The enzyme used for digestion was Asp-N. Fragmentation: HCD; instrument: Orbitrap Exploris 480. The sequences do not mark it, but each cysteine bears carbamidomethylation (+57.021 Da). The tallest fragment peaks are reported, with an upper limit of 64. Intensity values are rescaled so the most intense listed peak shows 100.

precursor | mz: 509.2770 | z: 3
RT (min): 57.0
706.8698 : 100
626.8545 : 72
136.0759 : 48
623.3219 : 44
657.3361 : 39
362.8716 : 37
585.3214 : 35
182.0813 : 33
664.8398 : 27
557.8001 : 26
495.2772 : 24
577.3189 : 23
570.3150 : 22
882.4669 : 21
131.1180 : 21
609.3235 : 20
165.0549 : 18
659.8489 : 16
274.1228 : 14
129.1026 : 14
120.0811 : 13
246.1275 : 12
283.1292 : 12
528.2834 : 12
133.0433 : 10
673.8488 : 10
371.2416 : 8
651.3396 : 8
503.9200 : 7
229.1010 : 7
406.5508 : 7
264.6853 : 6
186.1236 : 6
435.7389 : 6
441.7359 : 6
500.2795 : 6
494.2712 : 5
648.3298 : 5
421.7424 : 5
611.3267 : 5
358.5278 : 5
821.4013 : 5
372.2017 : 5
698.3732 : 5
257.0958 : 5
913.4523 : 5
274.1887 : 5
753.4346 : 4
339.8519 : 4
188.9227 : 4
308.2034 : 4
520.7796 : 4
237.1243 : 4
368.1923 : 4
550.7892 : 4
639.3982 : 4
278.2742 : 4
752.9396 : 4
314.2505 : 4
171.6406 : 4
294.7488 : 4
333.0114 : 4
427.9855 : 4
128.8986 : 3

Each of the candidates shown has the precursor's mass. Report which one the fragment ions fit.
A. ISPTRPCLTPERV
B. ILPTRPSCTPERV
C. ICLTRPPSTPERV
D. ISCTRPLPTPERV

Pick C, ICLTRPPSTPERV. Ion matches (b and y): 3 for A, 3 for B, 8 for C and 4 for D.

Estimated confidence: almost certain, 99%
Fragment annotation: 133.0433 imm(C(cam)), 246.1275 a2, 274.1228 b2, 274.1887 y2, 371.2416 LTR internal, 441.7359 y8^2, 500.2795 y4, 570.3150 y10^2, 626.8545 y11^2, 706.8698 y12^2, 882.4669 y8